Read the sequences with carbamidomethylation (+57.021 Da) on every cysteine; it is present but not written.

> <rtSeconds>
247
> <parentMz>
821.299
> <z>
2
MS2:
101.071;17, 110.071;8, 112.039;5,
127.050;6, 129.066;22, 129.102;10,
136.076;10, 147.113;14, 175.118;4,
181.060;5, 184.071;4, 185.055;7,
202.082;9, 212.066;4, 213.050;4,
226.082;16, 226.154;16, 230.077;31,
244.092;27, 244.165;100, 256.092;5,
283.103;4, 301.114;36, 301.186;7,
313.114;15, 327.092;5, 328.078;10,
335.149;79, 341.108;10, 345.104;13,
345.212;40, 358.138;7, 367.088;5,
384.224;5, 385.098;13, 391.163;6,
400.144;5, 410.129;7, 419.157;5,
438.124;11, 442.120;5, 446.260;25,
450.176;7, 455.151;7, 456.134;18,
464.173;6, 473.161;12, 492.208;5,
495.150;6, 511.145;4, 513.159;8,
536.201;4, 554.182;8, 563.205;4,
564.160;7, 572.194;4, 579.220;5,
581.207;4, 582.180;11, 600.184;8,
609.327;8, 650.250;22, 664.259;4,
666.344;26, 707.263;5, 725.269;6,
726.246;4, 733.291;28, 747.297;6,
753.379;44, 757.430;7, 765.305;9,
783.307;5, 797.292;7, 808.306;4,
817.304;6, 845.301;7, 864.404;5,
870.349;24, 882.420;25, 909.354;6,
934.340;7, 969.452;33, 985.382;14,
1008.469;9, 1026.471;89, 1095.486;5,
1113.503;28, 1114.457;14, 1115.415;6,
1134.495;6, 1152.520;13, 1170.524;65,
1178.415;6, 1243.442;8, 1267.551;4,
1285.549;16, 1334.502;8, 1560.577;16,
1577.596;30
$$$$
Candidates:
* (+42.01)-SNGYEDHM(+15.99)AEDCR (prob. 0.99)
Theoretical neutral mass: 1640.5831 Da
Cleavages seen: 10 of 12
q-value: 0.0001
Peak identities:
335.149	y2
301.114	b3
733.291	y6-CH4SO
244.092	b2
870.349	y7-CH4SO
650.250	y5
226.082	b2-H2O
985.382	y8-CH4SO
136.076	imm. Y
110.071	imm. H
1243.442	b11-CH4SO
1334.502	y11-CH4SO
845.301	b7
797.292	y6
450.176	y3
934.340	y7
1178.415	y9
817.304	a7
464.173	b4
579.220	y4
283.103	b3-H2O
175.118	y1
581.207	y9-NH3++

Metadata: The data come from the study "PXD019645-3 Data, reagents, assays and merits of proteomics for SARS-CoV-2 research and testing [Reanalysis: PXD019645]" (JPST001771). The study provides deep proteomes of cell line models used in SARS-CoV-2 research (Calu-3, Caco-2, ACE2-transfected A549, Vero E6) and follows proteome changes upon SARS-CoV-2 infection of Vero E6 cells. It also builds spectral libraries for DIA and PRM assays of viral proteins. Cell lysates digested, peptides fractionated into many fractions (possibly stable isotope labelled), analysed by LC-MS/MS on an Orbitrap Fusion Lumos; reanalysed with MaxQuant. Conditions of this sample: material: cells. enzyme=trypsin. Acquisition was done on Orbitrap Fusion Lumos.